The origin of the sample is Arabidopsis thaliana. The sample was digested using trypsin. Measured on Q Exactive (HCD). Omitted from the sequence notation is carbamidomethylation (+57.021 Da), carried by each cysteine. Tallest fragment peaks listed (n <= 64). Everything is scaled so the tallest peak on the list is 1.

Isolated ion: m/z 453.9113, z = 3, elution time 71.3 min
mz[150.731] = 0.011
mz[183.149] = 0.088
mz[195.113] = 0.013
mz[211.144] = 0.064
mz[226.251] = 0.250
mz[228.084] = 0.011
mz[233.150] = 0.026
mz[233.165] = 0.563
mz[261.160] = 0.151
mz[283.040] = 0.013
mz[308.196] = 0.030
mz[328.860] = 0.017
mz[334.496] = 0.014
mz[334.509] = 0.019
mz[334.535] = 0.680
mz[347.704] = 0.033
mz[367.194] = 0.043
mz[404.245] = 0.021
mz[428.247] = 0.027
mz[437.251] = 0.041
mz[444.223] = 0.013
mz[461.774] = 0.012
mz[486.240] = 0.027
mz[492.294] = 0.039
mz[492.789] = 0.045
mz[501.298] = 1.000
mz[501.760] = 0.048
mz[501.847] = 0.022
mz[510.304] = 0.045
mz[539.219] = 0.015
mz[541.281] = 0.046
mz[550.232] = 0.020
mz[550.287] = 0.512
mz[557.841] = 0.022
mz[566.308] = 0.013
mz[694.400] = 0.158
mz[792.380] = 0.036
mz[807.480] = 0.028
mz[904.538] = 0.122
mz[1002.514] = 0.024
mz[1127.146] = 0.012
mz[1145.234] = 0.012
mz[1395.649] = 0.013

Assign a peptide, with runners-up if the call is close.
FLPPLPRPQS[+79.9663]K
Assignment confidence: firm
Close rivals: none

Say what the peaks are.
183.15 int LP-CO | 195.11 int PP | 211.14 int LP | 233.17 a2 | 261.16 b2 | 308.20 int LPP | 347.70 y6-H3PO4++ | 367.19 y9+++ | 404.25 y7-H3PO4++ | 437.25 b4-H2O | 501.30 y9-H3PO4++ | 501.76 y8++ | 539.22 y4 | 541.28 y9-H2O++ | 550.29 y9++ | 557.84 y10-H3PO4++ | 694.40 y6-H3PO4 | 792.38 y6 | 807.48 y7-H3PO4 | 904.54 y8-H3PO4 | 1002.51 y8